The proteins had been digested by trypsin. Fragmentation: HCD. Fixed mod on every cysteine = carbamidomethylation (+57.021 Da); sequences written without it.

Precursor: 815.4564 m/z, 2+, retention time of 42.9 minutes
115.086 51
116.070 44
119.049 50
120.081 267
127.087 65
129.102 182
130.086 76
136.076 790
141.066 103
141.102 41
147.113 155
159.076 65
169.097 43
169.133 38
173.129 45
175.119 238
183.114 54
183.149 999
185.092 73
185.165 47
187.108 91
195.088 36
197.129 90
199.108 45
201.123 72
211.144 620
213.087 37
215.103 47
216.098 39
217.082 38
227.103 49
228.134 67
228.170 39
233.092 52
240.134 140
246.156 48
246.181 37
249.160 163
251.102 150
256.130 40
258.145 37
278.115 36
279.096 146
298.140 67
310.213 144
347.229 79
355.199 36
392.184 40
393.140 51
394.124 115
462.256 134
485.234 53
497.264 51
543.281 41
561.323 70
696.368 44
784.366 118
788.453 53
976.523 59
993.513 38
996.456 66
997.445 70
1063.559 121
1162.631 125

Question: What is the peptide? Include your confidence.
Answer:
1. GTVPIVSSTGGLVDTVK 99%

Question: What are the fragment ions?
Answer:
| m/z | ion |
|---|---|
| 129.102 | y1-H2O |
| 130.086 | y1-NH3 |
| 141.066 | b2-H2O |
| 147.113 | y1 |
| 159.076 | b2 |
| 228.170 | y2-H2O |
| 240.134 | b3-H2O |
| 246.181 | y2 |
| 258.145 | b3 |
| 347.229 | y3 |
| 355.199 | b4 |
| 462.256 | y4 |
| 561.323 | y5 |
| 788.453 | y8 |
| 976.523 | y10 |
| 1063.559 | y11 |
| 1162.631 | y12 |